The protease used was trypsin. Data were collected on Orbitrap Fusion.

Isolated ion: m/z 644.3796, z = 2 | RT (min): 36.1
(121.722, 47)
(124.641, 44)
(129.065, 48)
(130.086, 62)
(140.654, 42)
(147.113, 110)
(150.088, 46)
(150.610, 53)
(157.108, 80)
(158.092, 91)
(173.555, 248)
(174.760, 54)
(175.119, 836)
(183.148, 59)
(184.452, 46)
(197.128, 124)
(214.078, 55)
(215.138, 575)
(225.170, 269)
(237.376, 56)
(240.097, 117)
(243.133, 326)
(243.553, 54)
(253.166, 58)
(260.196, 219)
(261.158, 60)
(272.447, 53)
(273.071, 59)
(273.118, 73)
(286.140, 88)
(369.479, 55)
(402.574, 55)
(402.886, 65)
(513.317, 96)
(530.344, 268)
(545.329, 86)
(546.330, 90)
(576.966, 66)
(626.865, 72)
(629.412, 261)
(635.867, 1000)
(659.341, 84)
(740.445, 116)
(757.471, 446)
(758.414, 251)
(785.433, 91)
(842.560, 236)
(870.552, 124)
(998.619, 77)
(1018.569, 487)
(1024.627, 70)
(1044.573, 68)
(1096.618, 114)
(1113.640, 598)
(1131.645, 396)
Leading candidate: RLFLVQLQDR
Chance of being right: 99%
Modified residues: none
Formula: C58H98N18O15
Theoretical neutral mass: 1286.7459 Da
Mass error: -1.0 ppm
Intensity explained: 62%
Precursor neutral mass: 1286.745 Da
Residues the ladder does not order: F3-L4
Marked peaks: 635.867 (precursor-NH3²⁺), 175.119 (y(1)), 1113.640 (b(9)), 1018.569 (y(8)), 757.471 (b(6)), 1131.645 (y(9)), 530.344 (b(4)), 629.412 (b(5)), 758.414 (y(6)), 842.560 (a(7)), 870.552 (b(7)), 740.445 (b(6)-NH3), 1096.618 (b(9)-NH3), 513.317 (b(4)-NH3), 158.092 (y(1)-NH3), 659.341 (y(5)), 157.108 (y(1)-H2O), 998.619 (b(8)), 273.118 (y(2)-NH3), 261.158 (internal LF), 253.166 (b(2)-NH3)